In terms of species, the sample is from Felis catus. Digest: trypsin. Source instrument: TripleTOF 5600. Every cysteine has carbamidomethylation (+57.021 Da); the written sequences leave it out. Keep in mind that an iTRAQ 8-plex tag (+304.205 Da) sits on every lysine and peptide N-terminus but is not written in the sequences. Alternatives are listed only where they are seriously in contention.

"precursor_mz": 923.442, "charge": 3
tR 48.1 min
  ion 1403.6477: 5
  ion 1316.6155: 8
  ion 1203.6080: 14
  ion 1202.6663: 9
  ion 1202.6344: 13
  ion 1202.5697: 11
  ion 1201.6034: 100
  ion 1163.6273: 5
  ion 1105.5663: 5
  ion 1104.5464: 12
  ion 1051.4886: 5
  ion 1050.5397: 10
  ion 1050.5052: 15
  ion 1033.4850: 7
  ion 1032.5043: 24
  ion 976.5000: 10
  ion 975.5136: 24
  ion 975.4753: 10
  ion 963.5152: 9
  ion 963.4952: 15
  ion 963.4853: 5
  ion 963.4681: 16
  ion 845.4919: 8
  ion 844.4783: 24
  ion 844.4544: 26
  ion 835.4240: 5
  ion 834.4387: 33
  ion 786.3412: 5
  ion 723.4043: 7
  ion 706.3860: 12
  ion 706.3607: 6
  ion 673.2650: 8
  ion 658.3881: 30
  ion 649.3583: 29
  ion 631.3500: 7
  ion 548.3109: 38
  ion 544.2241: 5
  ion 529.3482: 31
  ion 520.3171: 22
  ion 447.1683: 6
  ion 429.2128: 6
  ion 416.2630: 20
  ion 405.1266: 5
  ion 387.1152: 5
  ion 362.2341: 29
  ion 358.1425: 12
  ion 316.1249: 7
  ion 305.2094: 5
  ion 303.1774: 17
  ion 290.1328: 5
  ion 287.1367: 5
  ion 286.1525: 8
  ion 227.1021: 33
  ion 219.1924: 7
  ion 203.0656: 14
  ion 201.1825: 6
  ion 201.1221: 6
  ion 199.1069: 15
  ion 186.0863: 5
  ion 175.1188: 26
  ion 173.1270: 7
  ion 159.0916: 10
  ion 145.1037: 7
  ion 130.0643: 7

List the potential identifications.
GWTGQESLSDSDPEMWELLQR
Confidence: very high, 99%
Competing matches: none in contention

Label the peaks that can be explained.
159.0916 imm. W, 173.1270 internal SL-CO, 175.1188 y1, 186.0863 internal GQ, 199.1069 internal PE-CO, 201.1221 internal SL, 203.0656 internal SD, 227.1021 internal PE, 286.1525 y2-NH3, 287.1367 internal TGQ, 303.1774 y2, 358.1425 internal PEM, 362.2341 b1, 405.1266 internal SDSD, 416.2630 y3, 429.2128 internal WEL, 447.1683 internal EMW, 520.3171 a2, 529.3482 y4, 544.2241 internal PEMW, 548.3109 b2, 631.3500 b3-H2O, 649.3583 b3, 658.3881 y5, 673.2650 internal PEMWE, 706.3860 b4, 834.4387 b5, 844.4783 y6, 963.4853 b6, 975.5136 y7, 1032.5043 b7-H2O, 1033.4850 b7-NH3, 1050.5052 b7, 1051.4886 y18-H2O++, 1104.5464 y8, 1201.6034 y9, 1316.6155 y10, 1403.6477 y11

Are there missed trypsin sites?
No missed sites.